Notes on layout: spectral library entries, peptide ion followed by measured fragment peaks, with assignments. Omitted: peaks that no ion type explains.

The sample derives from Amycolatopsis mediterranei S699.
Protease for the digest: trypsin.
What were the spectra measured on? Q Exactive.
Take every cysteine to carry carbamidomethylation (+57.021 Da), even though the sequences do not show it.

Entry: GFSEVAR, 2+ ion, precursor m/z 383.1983
177.10 ... 100 = a2
120.08 ... 87 = imm. F
561.30 ... 80 = y5
345.22 ... 28 = y3
175.12 ... 28 = y1
72.08 ... 19 = imm. V
205.10 ... 17 = b2
474.27 ... 15 = y4
246.16 ... 10 = y2
217.08 ... 8 = int. SE
189.09 ... 4 = int. SE-CO
158.09 ... 4 = y1-NH3
199.07 ... 4 = int. SE-H2O
272.15 ... 3 = y5-H2O²⁺
60.04 ... 3 = imm. S
229.12 ... 3 = y4-NH3²⁺
316.15 ... 3 = int. SEV
543.29 ... 3 = y5-H2O
328.20 ... 3 = y3-NH3
How sure: 99%